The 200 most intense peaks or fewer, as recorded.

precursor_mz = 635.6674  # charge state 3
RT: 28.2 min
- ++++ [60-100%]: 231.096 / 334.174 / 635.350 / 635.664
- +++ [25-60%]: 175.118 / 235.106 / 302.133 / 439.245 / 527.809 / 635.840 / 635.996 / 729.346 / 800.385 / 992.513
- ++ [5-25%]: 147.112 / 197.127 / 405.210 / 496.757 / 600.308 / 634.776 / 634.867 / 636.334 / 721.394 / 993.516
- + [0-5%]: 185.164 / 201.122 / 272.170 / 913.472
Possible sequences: {"RASGEVEAIDGVTGRYPK": 0.90}
Mods: none | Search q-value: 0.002 | Precursor neutral mass: 1903.980 Da
Assignments: 147.112 y1, 439.245 y8(2+), 496.757 y9(2+), 600.308 b6, 635.664 precursor(3+), 635.996 precursor(3+)+i, 636.334 precursor(3+)+2i, 721.394 y6, 729.346 b7, 800.385 b8, 913.472 b9, 992.513 y9, 993.516 y9+i

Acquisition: Sample conditions: organism: Homo sapiens; material: dental calculus (ancient). The proteins were cleaved with trypsin. Recorded on Q Exactive HF.